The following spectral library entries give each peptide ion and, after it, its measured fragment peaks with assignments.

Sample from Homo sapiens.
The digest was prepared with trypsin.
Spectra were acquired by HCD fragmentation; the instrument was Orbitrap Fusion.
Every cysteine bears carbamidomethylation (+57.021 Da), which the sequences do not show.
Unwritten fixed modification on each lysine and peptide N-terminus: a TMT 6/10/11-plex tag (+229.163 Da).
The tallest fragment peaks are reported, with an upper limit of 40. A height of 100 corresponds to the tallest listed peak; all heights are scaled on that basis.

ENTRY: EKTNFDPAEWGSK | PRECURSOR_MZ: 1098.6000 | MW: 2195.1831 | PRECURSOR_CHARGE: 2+
mass,relative abundance,ion
122.066,7.2,
122.072,2.7,
122.122,7.0,
122.127,2.8,
132.628,2.9,
173.454,7.4,
173.463,5.9,
230.170,22.1,tag ion
376.275,9.9,y1
463.308,5.1,y2
473.329,4.8,
520.330,12.8,y3
597.332,5.8,b6^2
706.409,17.5,y4
716.471,6.2,b2
815.447,2.7,
835.452,7.4,y5
909.562,7.4,
919.497,5.5,y12^2
931.561,4.7,b4
985.531,3.5,y7-H2O
1002.540,4.8,
1003.541,87.4,y7
1020.038,4.6,
1038.540,2.8,
1039.541,3.4,
1050.637,3.6,a5
1078.633,6.0,b5
1089.592,11.3,prec-H2O^2
1090.092,16.7,prec-NH3^2
1118.566,4.5,y8
1192.657,9.6,
1193.656,100.0,b6
1286.662,3.6,
1361.757,3.7,b8
1379.677,3.2,y10
1480.732,3.8,y11
1490.788,10.8,b9
1676.873,3.5,b10
1967.034,2.8,
Certainty: 0.99

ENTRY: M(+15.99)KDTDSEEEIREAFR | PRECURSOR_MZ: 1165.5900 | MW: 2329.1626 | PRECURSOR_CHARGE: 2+
mass,relative abundance,ion
125.954,2.9,
173.454,6.0,
173.463,5.7,
175.119,2.8,y1
230.170,2.4,tag ion
393.224,1.9,y3
522.268,1.8,y4
785.493,9.4,b3-CH4SO
791.453,2.3,y6
849.489,3.0,b3
920.496,2.0,y7
976.967,2.6,
1001.567,12.4,b5-CH4SO
1046.525,3.2,
1049.535,1.8,y8
1054.533,1.8,
1055.541,13.1,
1065.563,4.5,b5
1087.534,5.7,
1094.574,1.9,
1103.573,11.7,
1109.512,2.8,
1111.574,1.9,
1112.579,6.3,
1115.578,1.9,
1116.568,5.1,
1124.583,16.7,
1125.081,31.8,
1133.589,100.0,prec-CH4SO^2
1135.577,2.5,b6-NH3
1144.577,3.0,
1156.590,6.2,prec-H2O^2
1157.079,16.0,prec-NH3^2
1247.604,1.9,y10-H2O
1248.589,3.4,y10-NH3
1265.611,11.4,y10
1464.670,2.4,y12-NH3
1475.717,2.2,b9-CH4SO
1481.679,5.6,y12
1482.701,3.4,
Certainty: 0.99